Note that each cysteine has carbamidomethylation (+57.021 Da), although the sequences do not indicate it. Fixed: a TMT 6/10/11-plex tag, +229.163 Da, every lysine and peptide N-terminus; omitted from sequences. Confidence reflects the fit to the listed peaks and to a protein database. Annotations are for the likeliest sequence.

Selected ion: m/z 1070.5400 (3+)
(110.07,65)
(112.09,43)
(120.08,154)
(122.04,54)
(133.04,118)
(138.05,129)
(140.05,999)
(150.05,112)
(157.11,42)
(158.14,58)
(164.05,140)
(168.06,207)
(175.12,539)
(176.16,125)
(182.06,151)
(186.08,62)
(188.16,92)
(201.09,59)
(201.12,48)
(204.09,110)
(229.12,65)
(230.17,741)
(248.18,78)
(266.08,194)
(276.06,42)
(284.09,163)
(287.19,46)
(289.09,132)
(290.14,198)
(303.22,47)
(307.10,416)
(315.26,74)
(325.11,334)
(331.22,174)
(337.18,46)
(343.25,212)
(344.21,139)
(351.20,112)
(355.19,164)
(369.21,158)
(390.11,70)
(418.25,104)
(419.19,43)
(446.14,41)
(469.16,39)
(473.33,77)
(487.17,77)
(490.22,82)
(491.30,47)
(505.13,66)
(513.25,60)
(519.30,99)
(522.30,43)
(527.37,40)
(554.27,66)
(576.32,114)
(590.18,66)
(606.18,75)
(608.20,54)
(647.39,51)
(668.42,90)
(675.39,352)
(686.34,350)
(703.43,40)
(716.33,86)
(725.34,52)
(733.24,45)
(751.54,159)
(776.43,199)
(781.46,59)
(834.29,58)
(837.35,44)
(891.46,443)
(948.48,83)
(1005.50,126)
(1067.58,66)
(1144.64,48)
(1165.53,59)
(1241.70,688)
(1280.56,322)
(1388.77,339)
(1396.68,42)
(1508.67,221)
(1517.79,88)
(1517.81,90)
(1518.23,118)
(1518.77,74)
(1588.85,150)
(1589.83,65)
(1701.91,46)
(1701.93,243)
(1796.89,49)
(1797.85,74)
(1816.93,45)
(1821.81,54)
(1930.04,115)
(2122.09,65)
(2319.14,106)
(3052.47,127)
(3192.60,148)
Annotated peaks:
175.12 → y1
290.14 → y2
419.19 → y3
490.22 → y4
686.34 → y6
522.30 → y7(2+)
1144.64 → y8
1241.70 → y9
1388.77 → y10
1517.81 → y11
1588.85 → y12
1701.93 → y13
1930.04 → y15
2319.14 → y19
1396.68 → y24(2+)
331.22 → b1
418.25 → b2
519.30 → b3
576.32 → b4
675.39 → b5
776.43 → b6
891.46 → b7
948.48 → b8
1005.50 → b9
1165.53 → b10
1280.56 → b11
1508.67 → b13
1821.81 → b16
157.11 → y1-H2O
303.22 → a1
491.30 → a3
647.39 → a5
201.09 → internal-AE
201.12 → internal-VT
229.12 → internal-DI
276.06 → internal-CD
390.11 → internal-DGGC
703.43 → internal-FPTK
112.09 → Imm-R-NH3
120.08 → Imm-F
133.04 → Imm-C(cam)
230.17 → tag ion
Best match: TSTGVTDGGCDIDLAEFPTKPVAEDR (confidence 0.99)
Chemical formula: C131[13C]8H223N33[15N]2O49S
Precursor mass error: +0.6 ppm
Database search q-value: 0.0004
Protein match: RNA helicase (NEMVEDRAFT_v1g189778, A7SGZ9)
Protein positions: 504-529
Species: Nematostella vectensis
Neutral mass: 3208.598 Da

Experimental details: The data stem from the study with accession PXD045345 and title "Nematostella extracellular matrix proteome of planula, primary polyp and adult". The origin of the sample is Nematostella vectensis. Sample conditions: material: decellularized mesoglea (extracellular matrix). Peptides were produced with trypsin as the protease. Note that the instrument was Q Exactive.